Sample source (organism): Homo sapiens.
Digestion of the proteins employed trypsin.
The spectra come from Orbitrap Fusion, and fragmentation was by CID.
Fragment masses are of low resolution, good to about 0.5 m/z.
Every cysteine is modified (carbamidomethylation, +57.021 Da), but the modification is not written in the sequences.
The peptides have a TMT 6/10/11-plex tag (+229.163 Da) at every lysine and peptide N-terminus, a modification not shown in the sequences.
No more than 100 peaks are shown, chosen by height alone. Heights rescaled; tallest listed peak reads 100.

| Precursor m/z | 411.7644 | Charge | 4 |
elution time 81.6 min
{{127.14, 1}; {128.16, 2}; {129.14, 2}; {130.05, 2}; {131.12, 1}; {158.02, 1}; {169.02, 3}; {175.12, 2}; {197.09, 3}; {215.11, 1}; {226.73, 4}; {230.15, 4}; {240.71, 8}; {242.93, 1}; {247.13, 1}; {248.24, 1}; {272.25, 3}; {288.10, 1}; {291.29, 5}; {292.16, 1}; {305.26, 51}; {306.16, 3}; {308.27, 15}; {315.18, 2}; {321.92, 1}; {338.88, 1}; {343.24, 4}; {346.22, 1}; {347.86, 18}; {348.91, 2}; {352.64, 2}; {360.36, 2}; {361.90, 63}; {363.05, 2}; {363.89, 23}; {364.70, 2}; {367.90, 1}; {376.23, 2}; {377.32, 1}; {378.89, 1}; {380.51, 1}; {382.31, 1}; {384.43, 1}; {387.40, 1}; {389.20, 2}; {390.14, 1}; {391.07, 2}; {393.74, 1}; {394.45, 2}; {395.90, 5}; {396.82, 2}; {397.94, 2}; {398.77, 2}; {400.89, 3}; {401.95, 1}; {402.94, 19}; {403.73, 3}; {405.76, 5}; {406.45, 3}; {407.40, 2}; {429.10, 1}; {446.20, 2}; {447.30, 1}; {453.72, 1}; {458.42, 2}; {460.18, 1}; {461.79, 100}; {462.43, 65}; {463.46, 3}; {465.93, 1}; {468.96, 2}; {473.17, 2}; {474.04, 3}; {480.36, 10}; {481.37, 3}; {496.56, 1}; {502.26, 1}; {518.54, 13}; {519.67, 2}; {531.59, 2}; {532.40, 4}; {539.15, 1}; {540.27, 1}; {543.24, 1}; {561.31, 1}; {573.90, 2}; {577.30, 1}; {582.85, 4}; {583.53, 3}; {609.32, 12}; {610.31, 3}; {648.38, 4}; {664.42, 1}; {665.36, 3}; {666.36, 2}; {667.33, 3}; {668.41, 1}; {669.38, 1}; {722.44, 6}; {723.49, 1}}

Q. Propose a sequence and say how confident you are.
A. LHELPVPKPR (very high, 99%)

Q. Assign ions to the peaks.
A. 272.25 y2, 305.26 b3^2, 308.27 y6^3, 343.24 b1, 361.90 b4^2, 363.89 y4^2, 461.79 y6^2, 480.36 b2, 481.37 b2 iso1, 518.54 y7^2, 582.85 y8^2, 609.32 b3, 610.31 b3 iso1, 722.44 b4, 723.49 b4 iso1

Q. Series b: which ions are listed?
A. b1, b2, b3 and b4.

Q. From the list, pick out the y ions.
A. y2, y4, y6, y7 and y8.